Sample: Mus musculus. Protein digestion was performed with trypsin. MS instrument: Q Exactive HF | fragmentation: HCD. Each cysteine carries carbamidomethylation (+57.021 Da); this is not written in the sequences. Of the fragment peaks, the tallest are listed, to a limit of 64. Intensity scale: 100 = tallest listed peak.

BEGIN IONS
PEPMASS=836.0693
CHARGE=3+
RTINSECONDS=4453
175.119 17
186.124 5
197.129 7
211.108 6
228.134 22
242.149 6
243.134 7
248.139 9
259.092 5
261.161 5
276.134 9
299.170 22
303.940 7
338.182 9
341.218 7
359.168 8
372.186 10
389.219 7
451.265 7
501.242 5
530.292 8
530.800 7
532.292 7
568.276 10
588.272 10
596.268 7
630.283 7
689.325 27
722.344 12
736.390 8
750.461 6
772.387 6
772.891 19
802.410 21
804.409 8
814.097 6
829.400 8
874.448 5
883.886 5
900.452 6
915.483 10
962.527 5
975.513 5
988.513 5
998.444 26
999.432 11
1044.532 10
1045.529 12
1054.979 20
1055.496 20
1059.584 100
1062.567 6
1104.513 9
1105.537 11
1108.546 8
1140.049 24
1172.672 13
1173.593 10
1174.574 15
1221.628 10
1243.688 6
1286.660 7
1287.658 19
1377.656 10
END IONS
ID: VQAVITQMEEVCQTIEDNSRR, probability 90%
Mods: only the fixed ones
Calculated mass: 2505.1952 Da
Precursor error: -3.6 ppm
Backbone bonds with an ion: 8 of 20
Neutral mass: 2505.186 Da
Residues whose order the peaks leave open: V1-Q2, T6-Q7, M8-E10, V11-D17, N18-R20
Fragment annotation:
m/z 175.119: y1
m/z 211.108: b2-NH3
m/z 228.134: b2
m/z 299.170: b3
m/z 532.292: y4
m/z 630.283: y5-NH3
m/z 689.325: y11 2+
m/z 883.886: y14 2+
m/z 998.444: y16 2+
m/z 1054.979: y17 2+
m/z 1104.513: y18 2+
m/z 1140.049: y19 2+
m/z 1377.656: y11